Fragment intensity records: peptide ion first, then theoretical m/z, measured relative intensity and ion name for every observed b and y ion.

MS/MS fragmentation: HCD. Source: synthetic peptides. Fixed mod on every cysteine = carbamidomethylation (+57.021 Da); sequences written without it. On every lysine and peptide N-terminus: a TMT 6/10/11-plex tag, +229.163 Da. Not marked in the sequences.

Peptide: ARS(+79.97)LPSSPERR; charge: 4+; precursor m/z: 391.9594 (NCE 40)
    166.114 (31) (y2++)
    175.119 (100) (y1)
    229.158 (61) (b2++)
    276.816 (6) (y7+++)
    279.161 (18) (y4++)
    301.207 (17) (b1)
    312.657 (13) (b3++)
    322.677 (12) (y5++)
    331.220 (10) (y2)
    366.193 (25) (y6++)
    414.720 (64) (y7++)
    457.308 (5) (b2)
    471.262 (5) (y8++)
    557.315 (8) (y4)
    644.347 (15) (y5)
    731.379 (6) (y6)

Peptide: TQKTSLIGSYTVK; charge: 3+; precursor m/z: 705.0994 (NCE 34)
    331.218 (8) (b1)
    376.276 (50) (y1)
    408.771 (9) (b3++)
    459.295 (14) (b4++)
    475.344 (21) (y2)
    502.811 (52) (b5++)
    559.353 (100) (b6++)
    576.392 (35) (y3)
    615.895 (86) (b7++)
    644.405 (41) (b8++)
    687.922 (50) (b9++)
    739.455 (25) (y4)
    769.453 (22) (b10++)
    819.977 (24) (b11++)
    826.487 (20) (y5)
    828.011 (7) (y11++)
    883.509 (67) (y6)
    892.040 (9) (y12++)
    996.593 (22) (y7)
    1109.677 (4) (y8)
    1117.698 (5) (b6)

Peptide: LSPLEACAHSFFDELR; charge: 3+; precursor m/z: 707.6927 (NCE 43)
    175.119 (57) (y1)
    288.203 (73) (y2)
    343.254 (100) (b1)
    417.246 (50) (y3)
    430.286 (97) (b2)
    525.754 (7) (y8++)
    532.273 (7) (y4)
    604.818 (3) (b9++)
    640.423 (63) (b4)
    648.334 (7) (b10++)
    676.806 (3) (y11++)
    679.341 (17) (y5)
    769.466 (73) (b5)
    826.409 (27) (y6)
    840.503 (37) (b6)
    1050.500 (23) (y8)
    1071.571 (17) (b8)
    1121.537 (13) (y9)
    1281.568 (7) (y10)
    1352.605 (7) (y11)

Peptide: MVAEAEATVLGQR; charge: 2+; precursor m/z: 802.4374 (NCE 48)
    175.119 (76) (y1)
    360.199 (12) (y3)
    361.211 (100) (b1)
    460.279 (43) (b2)
    473.283 (8) (y4)
    531.316 (27) (b3)
    572.352 (4) (y5)
    660.359 (40) (b4)
    731.396 (23) (b5)
    744.436 (9) (y7)
    860.439 (17) (b6)
    873.479 (2) (y8)
    931.476 (7) (b7)
    944.516 (4) (y9)
    1032.523 (1) (b8)
    1144.596 (2) (y11)

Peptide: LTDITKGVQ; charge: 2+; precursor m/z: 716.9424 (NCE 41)
    147.076 (5) (y1)
    343.254 (29) (b1)
    444.302 (12) (b2)
    559.329 (100) (b3)
    565.863 (11) (b6++)
    594.374 (22) (b7++)
    643.908 (7) (b8++)
    660.424 (15) (y4)
    672.413 (18) (b4)
    761.472 (15) (y5)
    773.461 (14) (b5)
    874.556 (12) (y6)
    989.583 (5) (y7)
    1090.631 (7) (y8)

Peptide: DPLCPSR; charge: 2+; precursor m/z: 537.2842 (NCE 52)
    175.119 (100) (y1)
    262.151 (2) (y2)
    345.197 (74) (b1)
    359.204 (23) (y3)
    442.250 (35) (b2)
    519.234 (8) (y4)
    555.334 (24) (b3)
    632.318 (4) (y5)
    715.365 (3) (b4)
    729.371 (49) (y6)

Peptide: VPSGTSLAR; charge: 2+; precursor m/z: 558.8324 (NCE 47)
    175.119 (100) (y1)
    246.156 (13) (y2)
    329.239 (58) (b1)
    359.240 (10) (y3)
    446.272 (5) (y4)
    513.323 (5) (b3)
    547.320 (3) (y5)
    570.345 (7) (b4)
    604.341 (8) (y6)
    671.393 (10) (b5)
    691.373 (11) (y7)
    758.425 (14) (b6)
    788.426 (45) (y8)

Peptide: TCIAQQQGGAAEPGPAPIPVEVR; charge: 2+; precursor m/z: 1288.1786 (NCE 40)
    175.119 (23) (y1)
    274.187 (36) (y2)
    331.218 (25) (b1)
    403.230 (4) (y3)
    491.249 (62) (b2)
    599.351 (42) (y5)
    604.333 (43) (b3)
    675.370 (42) (b4)
    712.435 (3) (y6)
    803.428 (38) (b5)
    809.488 (22) (y7)
    880.525 (4) (y8)
    931.487 (30) (b6)
    977.578 (11) (y9)
    1034.599 (9) (y10)
    1059.545 (17) (b7)
    1116.567 (9) (b8)
    1131.652 (100) (y11)
    1173.588 (7) (b9)
    1244.625 (18) (b10)
    1260.695 (7) (y12)
    1315.663 (12) (b11)
    1331.732 (9) (y13)
    1402.769 (5) (y14)
    1444.705 (16) (b12)
    1459.790 (6) (y15)
    1516.812 (18) (y16)
    1644.870 (9) (y17)
    1972.025 (6) (y20)

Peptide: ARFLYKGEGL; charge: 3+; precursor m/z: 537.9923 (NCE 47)
    132.102 (69) (y1)
    189.123 (65) (y2)
    229.158 (100) (b2++)
    301.207 (51) (b1)
    302.692 (16) (b3++)
    359.234 (13) (b4++)
    440.766 (13) (b5++)
    457.308 (22) (b2)
    604.377 (7) (b3)
    717.461 (11) (b4)
    732.445 (24) (y5)
    880.524 (36) (b5)
    895.509 (16) (y6)
    1008.593 (5) (y7)
    1155.661 (4) (y8)

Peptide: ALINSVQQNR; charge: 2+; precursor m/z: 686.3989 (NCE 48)
    175.119 (41) (y1)
    289.162 (10) (y2)
    301.207 (100) (b1)
    414.291 (78) (b2)
    417.220 (7) (y3)
    527.375 (33) (b3)
    545.279 (5) (y4)
    641.418 (32) (b4)
    644.347 (3) (y5)
    728.450 (21) (b5)
    731.379 (4) (y6)
    827.519 (3) (b6)
    845.422 (5) (y7)
    955.577 (1) (b7)
    958.506 (3) (y8)
    1071.591 (2) (y9)

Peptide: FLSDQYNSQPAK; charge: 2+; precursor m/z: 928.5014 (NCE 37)
    376.276 (48) (y1)
    377.239 (46) (b1)
    447.313 (8) (y2)
    490.323 (24) (b2)
    544.366 (100) (y3)
    577.355 (11) (b3)
    672.424 (7) (y4)
    692.382 (63) (b4)
    759.456 (12) (y5)
    820.440 (25) (b5)
    873.499 (10) (y6)
    983.504 (14) (b6)
    1036.562 (7) (y7)
    1097.547 (15) (b7)
    1164.621 (7) (y8)
    1184.578 (11) (b8)
    1279.648 (2) (y9)
    1312.637 (10) (b9)
    1366.680 (5) (y10)
    1479.764 (4) (y11)
    1480.727 (4) (b11)